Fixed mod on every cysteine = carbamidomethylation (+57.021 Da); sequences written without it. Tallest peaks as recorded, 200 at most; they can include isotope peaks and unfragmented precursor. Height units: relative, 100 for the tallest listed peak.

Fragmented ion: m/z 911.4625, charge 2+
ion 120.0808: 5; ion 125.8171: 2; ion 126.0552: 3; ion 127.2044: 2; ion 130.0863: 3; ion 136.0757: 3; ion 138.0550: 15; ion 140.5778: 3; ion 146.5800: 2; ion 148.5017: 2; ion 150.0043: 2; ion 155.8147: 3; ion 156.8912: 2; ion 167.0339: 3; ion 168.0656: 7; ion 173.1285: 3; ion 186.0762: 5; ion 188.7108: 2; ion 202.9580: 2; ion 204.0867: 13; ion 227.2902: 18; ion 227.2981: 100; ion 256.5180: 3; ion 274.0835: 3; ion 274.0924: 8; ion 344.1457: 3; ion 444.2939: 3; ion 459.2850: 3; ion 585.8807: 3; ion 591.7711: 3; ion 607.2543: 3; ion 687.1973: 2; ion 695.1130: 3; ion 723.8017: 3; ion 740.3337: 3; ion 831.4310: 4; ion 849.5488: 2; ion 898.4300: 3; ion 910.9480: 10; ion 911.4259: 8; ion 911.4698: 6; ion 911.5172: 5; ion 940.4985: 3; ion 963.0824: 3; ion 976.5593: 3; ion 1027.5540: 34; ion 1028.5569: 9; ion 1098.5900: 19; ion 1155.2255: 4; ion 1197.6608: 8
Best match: SINYM(ox)VAPVTGNDVGIR, 0.85; or something unlisted, 0.15
PTMs: oxidation on M5
Calculated monoisotopic mass: 1820.9091 Da
Backbone bonds with an ion: 5 of 16
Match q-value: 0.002
From protein: Syntenin-1 (SDCBP, O00560)
Position in protein: 88-104
Neutral mass: 1820.910 Da
Order not fixed by the main ion series: S1-M5, P8-V9, T10-D13, V14-R17
Ion assignments:
mz,ion
136.0757,immonium Y
173.1285,a2+
444.2939,y4+
607.2543,b5-H2O+
831.4310,y8+
1027.5540,y10+
1028.5569,y10+ 13C
1098.5900,y11+
1197.6608,y12+

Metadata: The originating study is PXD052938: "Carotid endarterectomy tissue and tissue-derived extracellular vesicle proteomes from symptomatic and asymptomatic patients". Taxonomy: Homo sapiens. Carotid endarterectomy specimens from symptomatic and asymptomatic patients were dissected into the maximally diseased plaque zone and adjacent marginal zones. Extracellular vesicles were isolated from each region and profiled by label-free proteomics alongside a subset of intact tissues. The aim is to see how the plaque vesicle proteome differs by symptom status and tissue region. Protease for the digest: trypsin. The spectra come from Orbitrap Exploris 480, and fragmentation was by HCD.